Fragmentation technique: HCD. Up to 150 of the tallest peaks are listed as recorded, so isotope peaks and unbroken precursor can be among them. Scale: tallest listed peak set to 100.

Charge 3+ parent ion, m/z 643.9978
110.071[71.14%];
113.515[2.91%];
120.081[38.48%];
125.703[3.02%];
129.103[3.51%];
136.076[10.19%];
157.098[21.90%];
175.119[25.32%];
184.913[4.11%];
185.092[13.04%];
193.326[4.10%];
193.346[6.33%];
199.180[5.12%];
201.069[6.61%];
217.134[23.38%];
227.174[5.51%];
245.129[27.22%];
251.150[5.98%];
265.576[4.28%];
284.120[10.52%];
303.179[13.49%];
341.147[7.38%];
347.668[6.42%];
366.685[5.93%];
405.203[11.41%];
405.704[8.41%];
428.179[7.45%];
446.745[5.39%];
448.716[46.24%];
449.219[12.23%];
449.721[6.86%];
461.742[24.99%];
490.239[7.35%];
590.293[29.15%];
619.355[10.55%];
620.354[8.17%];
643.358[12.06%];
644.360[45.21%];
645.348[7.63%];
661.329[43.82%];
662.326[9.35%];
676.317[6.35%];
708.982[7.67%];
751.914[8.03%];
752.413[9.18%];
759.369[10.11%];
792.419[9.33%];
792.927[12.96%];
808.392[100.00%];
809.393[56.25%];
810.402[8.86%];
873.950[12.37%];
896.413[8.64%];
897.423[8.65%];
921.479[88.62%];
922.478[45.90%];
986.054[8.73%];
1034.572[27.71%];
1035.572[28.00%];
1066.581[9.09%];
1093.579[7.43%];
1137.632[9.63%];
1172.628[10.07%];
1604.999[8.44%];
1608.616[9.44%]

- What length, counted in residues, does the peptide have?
  The peptide is 17 residues long.

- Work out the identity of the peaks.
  {"110.071": "immonium H", "120.081": "immonium F", "157.098": "a2", "175.119": "y1", "185.092": "b2", "199.180": "internal II-CO", "227.174": "internal II", "245.129": "y4++", "251.150": "internal LH", "303.179": "y2", "341.147": "internal PQD", "428.179": "b4", "448.716": "b8++", "449.219": "b8++ M+1", "449.721": "b8++ M+2", "590.293": "y5", "661.329": "y6", "662.326": "y6 M+1", "751.914": "y13++", "752.413": "y13++ M+1", "759.369": "b7", "808.392": "y7", "809.393": "y7 M+1", "810.402": "y7 M+2", "896.413": "b8", "897.423": "b8 M+1", "921.479": "y8", "922.478": "y8 M+1", "1034.572": "y9", "1035.572": "y9 M+1"}

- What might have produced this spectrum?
  1) SPQDFALHIIFATGEQR [99%]

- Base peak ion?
  m/z 808.392, ion y7, the last 7 residues (FATGEQR), charge 1+.

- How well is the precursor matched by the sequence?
  Theoretical m/z 643.9988; mass error -1.5 ppm.

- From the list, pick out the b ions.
  b2, b4, b7 and b8.